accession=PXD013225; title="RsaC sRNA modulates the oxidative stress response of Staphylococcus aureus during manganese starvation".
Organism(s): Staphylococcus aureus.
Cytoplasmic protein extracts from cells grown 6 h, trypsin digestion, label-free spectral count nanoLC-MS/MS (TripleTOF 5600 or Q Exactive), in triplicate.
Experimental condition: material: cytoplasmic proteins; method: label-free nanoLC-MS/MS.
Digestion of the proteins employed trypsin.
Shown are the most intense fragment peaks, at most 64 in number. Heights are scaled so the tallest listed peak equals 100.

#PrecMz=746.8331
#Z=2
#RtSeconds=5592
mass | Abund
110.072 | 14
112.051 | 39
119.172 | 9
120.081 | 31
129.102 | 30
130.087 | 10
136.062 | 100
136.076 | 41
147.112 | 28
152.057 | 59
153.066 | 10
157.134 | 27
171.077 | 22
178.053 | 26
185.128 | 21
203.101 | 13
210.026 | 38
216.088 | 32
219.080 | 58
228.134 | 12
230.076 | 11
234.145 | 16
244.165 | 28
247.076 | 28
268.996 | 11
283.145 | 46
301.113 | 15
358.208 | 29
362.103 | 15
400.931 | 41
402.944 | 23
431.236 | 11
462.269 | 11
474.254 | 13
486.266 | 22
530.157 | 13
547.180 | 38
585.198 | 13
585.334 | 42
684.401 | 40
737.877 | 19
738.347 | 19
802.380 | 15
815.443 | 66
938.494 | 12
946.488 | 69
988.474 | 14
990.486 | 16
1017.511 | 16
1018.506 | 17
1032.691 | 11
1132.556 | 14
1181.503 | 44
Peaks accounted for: {"129.10": "y(1)-H2O+", "130.09": "y(1)-NH3+", "147.11": "y(1)+", "219.08": "a(2)+", "244.17": "y(2)+", "247.08": "b(2)+", "301.11": "int DNA", "358.21": "y(3)+", "362.10": "b(3)+", "486.27": "y(4)+", "530.16": "b(5)-NH3+", "547.18": "b(5)+", "585.33": "y(5)+", "684.40": "y(6)+", "815.44": "y(7)+", "946.49": "y(8)+", "1017.51": "y(9)+", "1018.51": "y(9)+ 13C"}
Suggested sequence: DMDNAMMVVQNPK, very high
Modifications: none
Molecular formula: C60H101N17O21S3
Theoretical neutral mass: 1491.6520 Da
Precursor mass error: -0.2 ppm
Backbone bonds with an ion: 11 of 12
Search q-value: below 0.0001
Precursor neutral mass: 1491.652 Da